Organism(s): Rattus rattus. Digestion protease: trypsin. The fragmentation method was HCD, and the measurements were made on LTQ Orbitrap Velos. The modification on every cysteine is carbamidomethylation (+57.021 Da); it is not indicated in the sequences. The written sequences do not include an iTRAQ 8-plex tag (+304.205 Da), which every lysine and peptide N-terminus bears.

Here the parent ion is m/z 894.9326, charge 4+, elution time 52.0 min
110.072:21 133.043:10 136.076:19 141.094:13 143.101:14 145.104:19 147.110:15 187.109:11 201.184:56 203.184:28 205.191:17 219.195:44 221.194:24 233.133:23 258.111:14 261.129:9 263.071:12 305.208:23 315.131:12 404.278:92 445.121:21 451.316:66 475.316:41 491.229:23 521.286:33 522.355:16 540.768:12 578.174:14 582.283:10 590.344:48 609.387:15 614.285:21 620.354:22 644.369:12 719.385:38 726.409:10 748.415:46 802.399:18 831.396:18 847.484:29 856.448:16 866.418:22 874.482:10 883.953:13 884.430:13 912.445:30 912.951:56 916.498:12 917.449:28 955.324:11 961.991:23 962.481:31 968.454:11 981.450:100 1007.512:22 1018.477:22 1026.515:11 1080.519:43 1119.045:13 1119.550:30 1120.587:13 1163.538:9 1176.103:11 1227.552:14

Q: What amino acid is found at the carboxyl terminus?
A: Lysine, written K.

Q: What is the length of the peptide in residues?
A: It has 26 residues.

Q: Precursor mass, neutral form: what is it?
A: Result 3575.701 Da; calc: (m/z − 1.00728) × 4.

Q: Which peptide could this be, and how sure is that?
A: VADEM(+15.99)DVM(+15.99)LGQEVGYSIRFEDCSSAK
Posterior probability: 0.99

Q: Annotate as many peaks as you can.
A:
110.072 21 none
133.043 10 Imm-C(cam)
136.076 19 Imm-Y
141.094 13 none
143.101 14 none
145.104 19 none
147.110 15 none
187.109 11 none
201.184 56 none
203.184 28 none
205.191 17 none
219.195 44 none
221.194 24 none
233.133 23 internal M(+15.99)L-CO
258.111 14 internal QE
261.129 9 internal M(+15.99)L
263.071 12 internal M(+15.99)D
305.208 23 intact tag
315.131 12 internal GQE
404.278 92 b1
445.121 21 none
451.316 66 y1
475.316 41 b2
491.229 23 none
521.286 33 none
522.355 16 y2
540.768 12 none
578.174 14 none
582.283 10 none
590.344 48 b3
609.387 15 y3
614.285 21 none
620.354 22 none
644.369 12 none
719.385 38 b4
726.409 10 none
748.415 46 none
802.399 18 y11++
831.396 18 none
847.484 29 none
856.448 16 y5
866.418 22 b5
874.482 10 none
883.953 13 none
884.430 13 none
912.445 30 y13++
912.951 56 y13++ isotope
916.498 12 none
917.449 28 b6-CH4SO
955.324 11 none
961.991 23 y14++
962.481 31 y14++ isotope
968.454 11 none
981.450 100 b6
1007.512 22 none
1018.477 22 none
1026.515 11 y15++
1080.519 43 b7
1119.045 13 y17++
1119.550 30 y17++ isotope
1120.587 13 none
1163.538 9 b8-CH4SO
1176.103 11 none
1227.552 14 b8

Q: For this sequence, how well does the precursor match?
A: Computed m/z 894.9334, giving -0.9 ppm error.

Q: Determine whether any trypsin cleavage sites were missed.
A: 1 left uncut: after R18.